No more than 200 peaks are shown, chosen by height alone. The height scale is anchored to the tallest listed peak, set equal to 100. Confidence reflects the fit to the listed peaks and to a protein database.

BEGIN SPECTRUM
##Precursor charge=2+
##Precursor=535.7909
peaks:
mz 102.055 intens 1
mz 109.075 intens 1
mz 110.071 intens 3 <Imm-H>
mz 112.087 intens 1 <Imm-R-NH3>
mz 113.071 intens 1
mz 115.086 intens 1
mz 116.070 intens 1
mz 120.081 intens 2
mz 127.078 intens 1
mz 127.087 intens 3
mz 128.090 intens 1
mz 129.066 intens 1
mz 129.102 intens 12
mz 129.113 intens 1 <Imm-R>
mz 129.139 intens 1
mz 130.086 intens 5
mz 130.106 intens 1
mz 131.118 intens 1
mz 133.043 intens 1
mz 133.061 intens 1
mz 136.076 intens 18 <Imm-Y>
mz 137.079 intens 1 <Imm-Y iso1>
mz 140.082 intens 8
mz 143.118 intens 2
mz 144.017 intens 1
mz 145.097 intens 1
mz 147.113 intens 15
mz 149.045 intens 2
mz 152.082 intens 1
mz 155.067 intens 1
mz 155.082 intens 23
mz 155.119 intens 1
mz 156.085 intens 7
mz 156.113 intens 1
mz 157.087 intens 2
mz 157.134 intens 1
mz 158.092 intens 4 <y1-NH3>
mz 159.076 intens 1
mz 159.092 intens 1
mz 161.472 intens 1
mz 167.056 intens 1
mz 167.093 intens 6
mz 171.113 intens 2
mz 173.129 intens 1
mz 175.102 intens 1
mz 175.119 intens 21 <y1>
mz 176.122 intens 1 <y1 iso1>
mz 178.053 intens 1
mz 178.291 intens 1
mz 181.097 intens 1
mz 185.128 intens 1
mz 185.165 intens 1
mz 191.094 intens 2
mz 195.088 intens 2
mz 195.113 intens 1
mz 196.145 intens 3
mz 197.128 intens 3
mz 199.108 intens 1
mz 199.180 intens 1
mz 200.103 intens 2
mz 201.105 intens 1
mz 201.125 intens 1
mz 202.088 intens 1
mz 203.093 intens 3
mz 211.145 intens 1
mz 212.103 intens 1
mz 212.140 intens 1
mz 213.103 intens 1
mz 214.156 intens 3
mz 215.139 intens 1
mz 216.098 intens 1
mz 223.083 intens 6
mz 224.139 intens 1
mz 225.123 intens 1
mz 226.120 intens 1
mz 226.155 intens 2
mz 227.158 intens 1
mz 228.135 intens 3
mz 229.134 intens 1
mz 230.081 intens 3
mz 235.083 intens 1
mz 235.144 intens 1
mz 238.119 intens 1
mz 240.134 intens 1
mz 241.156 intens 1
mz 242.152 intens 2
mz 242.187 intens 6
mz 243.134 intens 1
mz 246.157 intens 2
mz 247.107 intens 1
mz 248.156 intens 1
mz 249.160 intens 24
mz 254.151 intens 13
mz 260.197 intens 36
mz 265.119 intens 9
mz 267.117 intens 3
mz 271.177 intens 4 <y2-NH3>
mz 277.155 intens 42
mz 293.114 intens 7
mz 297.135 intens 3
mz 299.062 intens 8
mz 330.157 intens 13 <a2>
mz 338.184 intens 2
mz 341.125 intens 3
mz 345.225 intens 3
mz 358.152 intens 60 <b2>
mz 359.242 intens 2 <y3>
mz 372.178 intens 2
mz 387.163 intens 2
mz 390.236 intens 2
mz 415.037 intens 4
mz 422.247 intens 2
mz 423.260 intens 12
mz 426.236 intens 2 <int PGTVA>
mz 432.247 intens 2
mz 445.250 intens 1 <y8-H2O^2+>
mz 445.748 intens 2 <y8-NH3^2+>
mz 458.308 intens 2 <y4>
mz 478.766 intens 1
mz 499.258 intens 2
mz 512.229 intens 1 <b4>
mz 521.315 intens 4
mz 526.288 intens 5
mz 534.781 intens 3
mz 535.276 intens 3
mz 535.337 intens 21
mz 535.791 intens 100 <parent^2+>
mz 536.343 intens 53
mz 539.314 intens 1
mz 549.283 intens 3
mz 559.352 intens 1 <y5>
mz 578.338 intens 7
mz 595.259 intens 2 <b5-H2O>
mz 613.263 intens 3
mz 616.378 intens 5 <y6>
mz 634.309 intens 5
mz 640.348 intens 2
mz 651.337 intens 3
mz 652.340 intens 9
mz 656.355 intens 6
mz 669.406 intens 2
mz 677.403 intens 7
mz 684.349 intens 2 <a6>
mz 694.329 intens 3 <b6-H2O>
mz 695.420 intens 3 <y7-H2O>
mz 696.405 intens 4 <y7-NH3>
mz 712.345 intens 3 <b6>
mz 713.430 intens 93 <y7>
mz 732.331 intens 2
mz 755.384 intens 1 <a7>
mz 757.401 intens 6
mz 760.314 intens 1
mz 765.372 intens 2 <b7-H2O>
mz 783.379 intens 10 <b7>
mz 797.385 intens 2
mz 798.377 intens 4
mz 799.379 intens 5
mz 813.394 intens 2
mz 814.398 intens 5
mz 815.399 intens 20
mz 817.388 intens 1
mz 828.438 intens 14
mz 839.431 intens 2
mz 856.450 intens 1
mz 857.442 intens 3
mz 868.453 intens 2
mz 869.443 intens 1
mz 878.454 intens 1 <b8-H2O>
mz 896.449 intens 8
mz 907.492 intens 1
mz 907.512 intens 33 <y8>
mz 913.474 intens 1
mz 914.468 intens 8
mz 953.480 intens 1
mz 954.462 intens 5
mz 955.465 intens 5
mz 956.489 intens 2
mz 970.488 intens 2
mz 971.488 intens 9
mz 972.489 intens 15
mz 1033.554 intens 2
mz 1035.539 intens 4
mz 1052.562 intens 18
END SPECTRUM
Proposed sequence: YH[Carbamidomethyl]PGTVALR 0.85
PTMs: carbamidomethylation on H2; Precursor mass error: +0.3 ppm; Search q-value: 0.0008; Organism: Mus musculus; Neutral mass: 1069.567 Da; Stretches of unproven order: none

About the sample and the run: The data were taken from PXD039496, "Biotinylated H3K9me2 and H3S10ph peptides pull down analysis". The biological source of the sample is Mus musculus. Conditions of this sample: strain: EGFP-SSC cell line; material: spermatogonial stem cell lysate; treatment: H3S10ph peptide bait; time: 48 h differentiation co-culture; extract: biotin-streptavidin peptide pull-down, on-bead digest. Protein cleavage by trypsin. Mass spectrometer used: Orbitrap Fusion Lumos. Multiply charged fragments may be listed at their singly charged m/z, since the data were charge-deconvoluted.